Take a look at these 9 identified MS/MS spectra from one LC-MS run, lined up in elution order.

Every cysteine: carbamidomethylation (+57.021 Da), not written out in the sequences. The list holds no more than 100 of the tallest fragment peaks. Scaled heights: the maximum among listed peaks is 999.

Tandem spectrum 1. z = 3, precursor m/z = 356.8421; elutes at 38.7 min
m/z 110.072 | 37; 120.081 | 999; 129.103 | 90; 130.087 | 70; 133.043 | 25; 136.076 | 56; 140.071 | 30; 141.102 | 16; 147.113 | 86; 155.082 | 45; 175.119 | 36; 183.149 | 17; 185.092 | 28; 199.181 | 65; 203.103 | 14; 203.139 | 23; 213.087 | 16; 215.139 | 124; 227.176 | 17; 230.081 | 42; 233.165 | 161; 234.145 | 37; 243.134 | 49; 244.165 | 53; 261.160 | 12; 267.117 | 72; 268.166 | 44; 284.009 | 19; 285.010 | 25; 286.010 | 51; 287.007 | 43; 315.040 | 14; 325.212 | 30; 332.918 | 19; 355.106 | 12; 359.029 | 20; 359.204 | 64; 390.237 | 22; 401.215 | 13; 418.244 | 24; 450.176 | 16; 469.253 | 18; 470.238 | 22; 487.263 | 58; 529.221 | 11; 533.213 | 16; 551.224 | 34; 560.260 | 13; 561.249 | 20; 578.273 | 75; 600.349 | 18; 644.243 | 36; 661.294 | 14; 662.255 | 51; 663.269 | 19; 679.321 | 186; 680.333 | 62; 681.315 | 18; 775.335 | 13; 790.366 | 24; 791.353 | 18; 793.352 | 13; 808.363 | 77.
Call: FLETCRDK (98%)
Residues whose order the peaks leave open: F1-L2, R6-D7
Fragment annotation:
147.113	y1
418.244	y3
578.273	y4
679.321	y5
808.363	y6
261.160	b2
129.103	y1-H2O
130.087	y1-NH3
401.215	y3-NH3
560.260	y4-H2O
561.249	y4-NH3
233.165	a2
215.139	int(LE-CO)
243.134	int(LE)
533.213	int(TCRD)
120.081	F immonium
133.043	C(cam) immonium

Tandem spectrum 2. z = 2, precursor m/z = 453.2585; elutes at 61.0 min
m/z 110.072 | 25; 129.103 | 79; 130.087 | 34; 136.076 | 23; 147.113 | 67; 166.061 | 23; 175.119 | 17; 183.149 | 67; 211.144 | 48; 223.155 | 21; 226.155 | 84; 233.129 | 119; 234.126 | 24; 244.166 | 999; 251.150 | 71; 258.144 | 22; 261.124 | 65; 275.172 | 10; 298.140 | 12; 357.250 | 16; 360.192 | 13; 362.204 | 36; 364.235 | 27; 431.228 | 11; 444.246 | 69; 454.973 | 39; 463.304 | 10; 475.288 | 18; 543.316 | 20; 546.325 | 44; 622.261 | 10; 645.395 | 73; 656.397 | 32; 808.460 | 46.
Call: PYVALSQK (99%)
Residues whose order the peaks leave open: none
Fragment annotation:
147.113	y1
275.172	y2
362.204	y3
475.288	y4
546.325	y5
645.395	y6
808.460	y7
261.124	b2
360.192	b3
431.228	b4
129.103	y1-H2O
130.087	y1-NH3
258.144	y2-NH3
233.129	a2
136.076	Y immonium

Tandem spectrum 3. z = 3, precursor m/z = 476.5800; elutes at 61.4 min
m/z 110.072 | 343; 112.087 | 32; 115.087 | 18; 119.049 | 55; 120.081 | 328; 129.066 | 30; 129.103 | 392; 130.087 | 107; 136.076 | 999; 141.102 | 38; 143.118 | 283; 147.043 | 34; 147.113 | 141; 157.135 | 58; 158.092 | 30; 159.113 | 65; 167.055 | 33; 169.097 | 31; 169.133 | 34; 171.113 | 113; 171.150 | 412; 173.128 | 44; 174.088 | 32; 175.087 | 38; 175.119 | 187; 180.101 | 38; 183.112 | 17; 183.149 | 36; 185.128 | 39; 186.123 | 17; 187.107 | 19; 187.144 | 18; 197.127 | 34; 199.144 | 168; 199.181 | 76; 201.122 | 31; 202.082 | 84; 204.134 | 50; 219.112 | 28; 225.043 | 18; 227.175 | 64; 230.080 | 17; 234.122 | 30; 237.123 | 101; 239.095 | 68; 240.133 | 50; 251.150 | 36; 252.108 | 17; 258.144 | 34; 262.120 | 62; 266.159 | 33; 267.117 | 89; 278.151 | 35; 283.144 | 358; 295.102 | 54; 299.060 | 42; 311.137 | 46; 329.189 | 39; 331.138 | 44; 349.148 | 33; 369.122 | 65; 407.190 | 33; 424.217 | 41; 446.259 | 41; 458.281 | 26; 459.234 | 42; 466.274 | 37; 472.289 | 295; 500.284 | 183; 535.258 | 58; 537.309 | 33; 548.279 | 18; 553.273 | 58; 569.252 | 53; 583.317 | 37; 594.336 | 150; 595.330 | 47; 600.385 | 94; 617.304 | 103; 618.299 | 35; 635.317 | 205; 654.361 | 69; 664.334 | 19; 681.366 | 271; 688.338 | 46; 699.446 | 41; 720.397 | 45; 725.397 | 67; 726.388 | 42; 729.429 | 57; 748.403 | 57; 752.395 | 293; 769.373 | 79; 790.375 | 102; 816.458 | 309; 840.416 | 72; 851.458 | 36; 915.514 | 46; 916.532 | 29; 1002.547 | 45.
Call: YFN[Deamidated]SVSEKPVTR (85%); or YFNSVSEKPVTR selected as M+1 (10%)
Residues whose order the peaks leave open: Y1-F2, P9-T11
Fragment annotation, assuming the first:
175.119	y1
472.289	y4
600.385	y5
729.429	y6
816.458	y7
915.514	y8
1002.547	y9
311.137	b2
158.092	y1-NH3
618.299	b11-H2O++
283.144	a2
112.087	R-NH3 immonium
120.081	F immonium
136.076	Y immonium

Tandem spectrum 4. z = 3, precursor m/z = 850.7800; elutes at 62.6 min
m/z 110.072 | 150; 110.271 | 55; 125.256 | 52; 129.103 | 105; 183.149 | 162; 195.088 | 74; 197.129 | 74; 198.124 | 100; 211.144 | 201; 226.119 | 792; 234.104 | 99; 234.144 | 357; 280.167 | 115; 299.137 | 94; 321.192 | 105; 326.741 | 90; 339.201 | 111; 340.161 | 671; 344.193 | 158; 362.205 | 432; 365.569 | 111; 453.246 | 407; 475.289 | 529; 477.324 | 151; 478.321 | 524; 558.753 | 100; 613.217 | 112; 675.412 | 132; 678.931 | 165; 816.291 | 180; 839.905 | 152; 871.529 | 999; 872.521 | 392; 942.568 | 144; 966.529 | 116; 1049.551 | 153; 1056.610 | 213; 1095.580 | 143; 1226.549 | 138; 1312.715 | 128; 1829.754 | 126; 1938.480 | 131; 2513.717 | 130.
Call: IPQNPSPHTHQQQNAPVTVIQSK selected as M+1 (90%)
Residues whose order the peaks leave open: I1-P2, P5-Q11, P16-V17, T18-V19, S22-K23
Fragment annotation:
234.144	y2
362.205	y3
475.289	y4
675.412	y6
871.529	y8
942.568	y9
1056.610	y10
1312.715	y12
211.144	b2
339.201	b3
453.246	b4
839.905	b15++
129.103	y1-H2O
344.193	y3-H2O
321.192	b3-H2O
183.149	a2
197.129	int(PV)
198.124	int(PQ-CO)
226.119	int(PQ)
299.137	int(NPS)
340.161	int(PQN)
110.072	H immonium

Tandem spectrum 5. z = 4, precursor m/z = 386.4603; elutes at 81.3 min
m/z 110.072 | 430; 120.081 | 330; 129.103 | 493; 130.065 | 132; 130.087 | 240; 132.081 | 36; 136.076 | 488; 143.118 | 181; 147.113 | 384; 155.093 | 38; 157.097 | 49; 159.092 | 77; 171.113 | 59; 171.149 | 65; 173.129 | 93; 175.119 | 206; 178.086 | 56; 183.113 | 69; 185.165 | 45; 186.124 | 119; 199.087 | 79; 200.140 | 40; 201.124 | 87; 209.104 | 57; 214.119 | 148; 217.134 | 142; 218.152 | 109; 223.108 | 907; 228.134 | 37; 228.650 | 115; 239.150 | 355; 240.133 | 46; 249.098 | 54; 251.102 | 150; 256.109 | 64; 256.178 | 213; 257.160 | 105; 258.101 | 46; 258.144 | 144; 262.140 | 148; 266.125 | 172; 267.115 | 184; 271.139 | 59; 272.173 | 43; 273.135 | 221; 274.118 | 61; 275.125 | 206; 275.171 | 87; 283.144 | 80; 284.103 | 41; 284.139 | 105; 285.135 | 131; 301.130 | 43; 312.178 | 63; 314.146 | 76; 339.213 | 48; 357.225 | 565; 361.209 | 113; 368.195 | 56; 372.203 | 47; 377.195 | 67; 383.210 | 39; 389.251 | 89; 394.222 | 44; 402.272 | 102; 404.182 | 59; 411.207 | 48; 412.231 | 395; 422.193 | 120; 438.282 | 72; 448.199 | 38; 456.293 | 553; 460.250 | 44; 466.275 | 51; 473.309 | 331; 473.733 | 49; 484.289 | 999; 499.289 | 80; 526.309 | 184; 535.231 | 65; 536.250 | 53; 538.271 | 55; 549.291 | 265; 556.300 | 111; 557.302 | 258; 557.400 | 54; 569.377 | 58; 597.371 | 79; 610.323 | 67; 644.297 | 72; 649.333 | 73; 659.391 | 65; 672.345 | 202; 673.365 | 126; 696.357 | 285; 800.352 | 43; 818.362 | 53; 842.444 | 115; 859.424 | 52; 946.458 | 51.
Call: VREVLSYFHHQK (99%)
Residues whose order the peaks leave open: V1-R2, E3-V4
Fragment annotation:
147.113	y1
275.171	y2
412.231	y3
549.291	y4
696.357	y5
859.424	y6
946.458	y7
473.733	y7++
256.178	b2
484.289	b4
597.371	b5
129.103	y1-H2O
130.087	y1-NH3
257.160	y2-H2O
258.144	y2-NH3
394.222	y3-H2O
239.150	b2-NH3
120.081	b2-NH3++
368.195	b3-NH3
466.275	b4-H2O
557.302	b9-H2O++
357.225	a3
456.293	a4
569.377	a5
422.193	int(FHH)
448.199	int(YFH)
535.231	int(SYFH)
110.072	H immonium
136.076	Y immonium

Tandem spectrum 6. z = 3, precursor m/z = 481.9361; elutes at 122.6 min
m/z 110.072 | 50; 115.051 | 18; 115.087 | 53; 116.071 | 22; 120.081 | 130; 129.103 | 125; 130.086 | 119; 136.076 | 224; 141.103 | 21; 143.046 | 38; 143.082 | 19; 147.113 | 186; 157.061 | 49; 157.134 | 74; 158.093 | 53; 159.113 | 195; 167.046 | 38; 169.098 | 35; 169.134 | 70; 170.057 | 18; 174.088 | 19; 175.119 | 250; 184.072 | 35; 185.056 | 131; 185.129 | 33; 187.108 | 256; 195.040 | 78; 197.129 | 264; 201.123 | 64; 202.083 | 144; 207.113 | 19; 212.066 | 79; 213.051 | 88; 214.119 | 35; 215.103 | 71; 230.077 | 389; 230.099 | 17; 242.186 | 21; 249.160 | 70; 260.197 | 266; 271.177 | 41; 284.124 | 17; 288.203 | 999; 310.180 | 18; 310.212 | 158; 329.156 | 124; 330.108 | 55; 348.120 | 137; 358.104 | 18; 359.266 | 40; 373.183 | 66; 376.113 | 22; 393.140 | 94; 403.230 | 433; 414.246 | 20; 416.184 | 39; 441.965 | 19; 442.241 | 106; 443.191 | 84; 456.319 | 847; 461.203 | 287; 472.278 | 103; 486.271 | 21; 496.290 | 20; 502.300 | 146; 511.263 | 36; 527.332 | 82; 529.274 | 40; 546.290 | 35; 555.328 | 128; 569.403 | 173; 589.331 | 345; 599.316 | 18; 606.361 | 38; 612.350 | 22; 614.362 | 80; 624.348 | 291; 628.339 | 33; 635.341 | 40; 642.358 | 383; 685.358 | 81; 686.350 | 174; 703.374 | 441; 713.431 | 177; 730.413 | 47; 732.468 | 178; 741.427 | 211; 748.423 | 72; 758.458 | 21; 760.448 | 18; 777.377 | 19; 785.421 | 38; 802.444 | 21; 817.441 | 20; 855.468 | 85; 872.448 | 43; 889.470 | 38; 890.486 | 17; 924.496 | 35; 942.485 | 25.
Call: GDRIISVNSVDLR (99%)
Residues whose order the peaks leave open: G1-R3
Fragment annotation:
175.119	y1
288.203	y2
403.230	y3
502.300	y4
589.331	y5
703.374	y6
802.444	y7
889.470	y8
329.156	b3
442.241	b4
555.328	b5
642.358	b6
741.427	b7
855.468	b8
635.341	b12++
158.093	y1-NH3
271.177	y2-NH3
685.358	y6-H2O
686.350	y6-NH3
785.421	y7-NH3
872.448	y8-NH3
624.348	b6-H2O
924.496	b9-H2O
414.246	a4
527.332	a5
614.362	a6
713.431	a7
159.113	int(SV-CO)
169.098	int(SV-H2O)
174.088	int(NS-CO)
184.072	int(NS-H2O)
187.108	int(SV)
201.123	int(IS)
202.083	int(NS)
214.119	int(VN)
215.103	int(VD)

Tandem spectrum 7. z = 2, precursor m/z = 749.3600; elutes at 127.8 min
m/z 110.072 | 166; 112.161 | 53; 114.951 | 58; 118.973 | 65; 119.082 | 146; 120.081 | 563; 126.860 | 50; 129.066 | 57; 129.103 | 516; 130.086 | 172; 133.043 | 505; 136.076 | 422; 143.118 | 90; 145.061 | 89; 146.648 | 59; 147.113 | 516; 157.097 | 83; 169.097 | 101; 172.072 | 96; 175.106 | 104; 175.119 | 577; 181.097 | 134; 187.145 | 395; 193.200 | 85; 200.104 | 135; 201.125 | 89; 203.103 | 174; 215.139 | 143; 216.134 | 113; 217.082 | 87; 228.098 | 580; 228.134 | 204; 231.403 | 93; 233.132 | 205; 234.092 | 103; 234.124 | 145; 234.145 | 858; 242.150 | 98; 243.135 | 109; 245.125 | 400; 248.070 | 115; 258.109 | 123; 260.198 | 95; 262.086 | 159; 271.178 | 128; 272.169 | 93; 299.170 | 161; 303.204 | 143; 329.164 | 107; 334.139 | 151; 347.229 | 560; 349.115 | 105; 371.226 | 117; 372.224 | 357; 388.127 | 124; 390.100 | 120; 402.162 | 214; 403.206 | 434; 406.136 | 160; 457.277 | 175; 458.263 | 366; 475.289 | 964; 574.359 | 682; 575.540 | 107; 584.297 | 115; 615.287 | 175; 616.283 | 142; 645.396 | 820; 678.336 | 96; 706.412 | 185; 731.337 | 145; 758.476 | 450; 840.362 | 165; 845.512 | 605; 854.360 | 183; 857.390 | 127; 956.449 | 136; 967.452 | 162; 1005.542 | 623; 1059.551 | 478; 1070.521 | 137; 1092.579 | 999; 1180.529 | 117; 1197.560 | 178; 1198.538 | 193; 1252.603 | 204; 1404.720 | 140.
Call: [Carbamyl]-TTCSCSLAVQLSK (99%)
Residues whose order the peaks leave open: none
Fragment annotation:
147.113	y1
234.145	y2
347.229	y3
475.289	y4
574.359	y5
645.396	y6
758.476	y7
845.512	y8
1005.542	y9
1092.579	y10
1252.603	y11
145.061	b1
406.136	b3
129.103	y1-H2O
130.086	y1-NH3
216.134	y2-H2O
457.277	y4-H2O
458.263	y4-NH3
371.226	y7-NH3++
228.098	b2-H2O
388.127	b3-H2O
201.125	int(SL)
228.134	int(VQ)
234.092	int(TC-CO)
242.150	int(QL)
248.070	int(CS)
262.086	int(TC)
299.170	int(AVQ)
349.115	int(TCS)
133.043	C(cam) immonium

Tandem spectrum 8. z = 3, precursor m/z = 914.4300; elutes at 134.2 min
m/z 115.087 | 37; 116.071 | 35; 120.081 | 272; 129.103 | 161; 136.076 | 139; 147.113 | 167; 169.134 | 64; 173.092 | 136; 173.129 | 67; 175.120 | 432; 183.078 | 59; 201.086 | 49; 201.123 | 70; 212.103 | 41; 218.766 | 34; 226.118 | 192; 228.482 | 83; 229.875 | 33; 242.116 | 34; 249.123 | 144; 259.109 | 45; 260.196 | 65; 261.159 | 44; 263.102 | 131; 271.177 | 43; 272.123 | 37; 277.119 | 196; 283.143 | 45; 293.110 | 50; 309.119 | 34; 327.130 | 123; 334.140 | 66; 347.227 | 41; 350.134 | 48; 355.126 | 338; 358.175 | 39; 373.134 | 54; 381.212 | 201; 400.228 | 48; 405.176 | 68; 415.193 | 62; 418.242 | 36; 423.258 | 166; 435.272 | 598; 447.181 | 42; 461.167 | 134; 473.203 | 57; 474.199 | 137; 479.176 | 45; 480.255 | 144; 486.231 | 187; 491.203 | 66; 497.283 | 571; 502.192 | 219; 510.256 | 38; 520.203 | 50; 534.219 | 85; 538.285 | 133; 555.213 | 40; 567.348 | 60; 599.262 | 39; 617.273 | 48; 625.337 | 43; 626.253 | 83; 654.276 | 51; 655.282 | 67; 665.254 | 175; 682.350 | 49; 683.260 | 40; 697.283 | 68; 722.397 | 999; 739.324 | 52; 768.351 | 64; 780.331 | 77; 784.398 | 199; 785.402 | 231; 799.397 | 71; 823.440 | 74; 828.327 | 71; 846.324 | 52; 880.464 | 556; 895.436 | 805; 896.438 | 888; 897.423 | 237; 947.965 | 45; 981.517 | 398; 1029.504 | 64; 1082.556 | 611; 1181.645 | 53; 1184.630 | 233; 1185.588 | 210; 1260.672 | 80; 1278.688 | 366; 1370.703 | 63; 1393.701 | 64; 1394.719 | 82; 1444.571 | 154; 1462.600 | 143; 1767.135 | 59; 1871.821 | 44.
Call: EAGDFYYMAGNKDPVTTGTPQPPQR selected as M+1 (90%)
Residues whose order the peaks leave open: E1-A2, G3-D4, M8-K12, P23-Q24
Fragment annotation:
175.120	y1
400.228	y3
497.283	y4
625.337	y5
722.397	y6
823.440	y7
880.464	y8
981.517	y9
1082.556	y10
1181.645	y11
1278.688	y12
1393.701	y13
947.965	y18++
1029.504	y19++
201.086	b2
373.134	b4
520.203	b5
683.260	b6
846.324	b7
1462.600	b13
780.331	b14++
480.255	y4-NH3
1260.672	y12-H2O
183.078	b2-H2O
355.126	b4-H2O
502.192	b5-H2O
665.254	b6-H2O
828.327	b7-H2O
1444.571	b13-H2O
173.092	a2
173.129	int(VT-CO)
201.123	int(VT)
226.118	int(PQ)
263.102	int(DF)
327.130	int(YY)
415.193	int(GNKD)
474.199	int(FYY)
120.081	F immonium
136.076	Y immonium

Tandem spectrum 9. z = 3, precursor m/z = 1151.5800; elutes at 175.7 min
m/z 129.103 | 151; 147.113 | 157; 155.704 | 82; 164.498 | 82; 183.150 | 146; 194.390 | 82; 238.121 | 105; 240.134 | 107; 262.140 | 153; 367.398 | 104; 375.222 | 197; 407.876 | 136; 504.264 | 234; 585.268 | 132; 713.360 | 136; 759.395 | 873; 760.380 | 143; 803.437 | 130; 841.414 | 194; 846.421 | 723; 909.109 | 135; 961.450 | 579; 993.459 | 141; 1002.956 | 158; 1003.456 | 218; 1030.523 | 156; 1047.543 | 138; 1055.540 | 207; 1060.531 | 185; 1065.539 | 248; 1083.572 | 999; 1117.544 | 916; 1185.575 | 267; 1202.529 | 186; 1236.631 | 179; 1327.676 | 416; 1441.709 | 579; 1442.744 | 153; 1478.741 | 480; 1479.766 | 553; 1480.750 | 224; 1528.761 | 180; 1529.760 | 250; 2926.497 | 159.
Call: ESEKPLQTGLPTGLTENQSGGPLGVDSPSAELDK selected as M+1 (85%)
Residues whose order the peaks leave open: E1-L10, P11-Q18, P22-L23, P28-A30
Fragment annotation:
147.113	y1
262.140	y2
375.222	y3
504.264	y4
759.395	y7
846.421	y8
961.450	y9
1060.531	y10
1117.544	y11
1327.676	y13
1441.709	y15
1528.761	y16
1083.572	b10
129.103	y1-H2O
1480.750	y30-H2O++
1065.539	b10-H2O
1529.760	y16 13C

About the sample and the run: The sample was sourced from Homo sapiens. Experimental condition: strain: HEK293T; material: cells; method: Q Exactive, data-dependent MS/MS. The sample was digested using trypsin. Peptide fragmentation: HCD.